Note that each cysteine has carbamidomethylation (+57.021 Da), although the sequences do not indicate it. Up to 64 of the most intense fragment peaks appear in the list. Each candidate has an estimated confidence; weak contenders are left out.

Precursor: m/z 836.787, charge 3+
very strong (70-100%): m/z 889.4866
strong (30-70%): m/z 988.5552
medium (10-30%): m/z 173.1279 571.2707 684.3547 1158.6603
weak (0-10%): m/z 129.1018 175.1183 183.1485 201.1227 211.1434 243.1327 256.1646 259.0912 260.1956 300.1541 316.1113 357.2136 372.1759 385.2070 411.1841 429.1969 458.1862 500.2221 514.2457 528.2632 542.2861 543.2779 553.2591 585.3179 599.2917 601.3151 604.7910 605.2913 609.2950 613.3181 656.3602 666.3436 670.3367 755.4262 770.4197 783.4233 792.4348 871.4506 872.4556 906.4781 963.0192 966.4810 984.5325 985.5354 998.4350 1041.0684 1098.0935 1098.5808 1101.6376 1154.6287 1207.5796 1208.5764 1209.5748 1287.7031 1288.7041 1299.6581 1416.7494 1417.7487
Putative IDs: {"SLLNGVLVQDRDLNIEKPEDLK": "high"}
Modified residues: none | Backbone bonds with an ion: 7 of 21 | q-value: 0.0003 | Organism: Bacteroides intestinalis | Observed mass: 2507.339 Da | Residues the ladder does not order: S1-L2, G5-V6, V8-K17, P18-D20, L21-K22
Fragment ions: a2 (173.1279) | b2 (201.1227) | y16(2+) (963.0192) | y19(2+) (1098.0935) | y18(2+) (1041.0684) | y1-18 (129.1018) | y20(2+) (1154.6287) | y5 (601.3151) | y2 (260.1956) | y15(2+) (906.4781) | y3-18 (357.2136)
Probably co-isolated: SLVGKAEDAINAEPLCEVAYNNK [z=3] - y5 (609.2950) | b9 (871.4506) | b10 (984.5325) | b11 (1098.5808) | y10 (1207.5796)

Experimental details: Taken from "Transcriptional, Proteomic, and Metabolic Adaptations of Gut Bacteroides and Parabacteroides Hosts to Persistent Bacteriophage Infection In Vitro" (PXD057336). Peptides were generated by digestion with trypsin. Fragmentation: HCD; instrument: Orbitrap Exploris 480.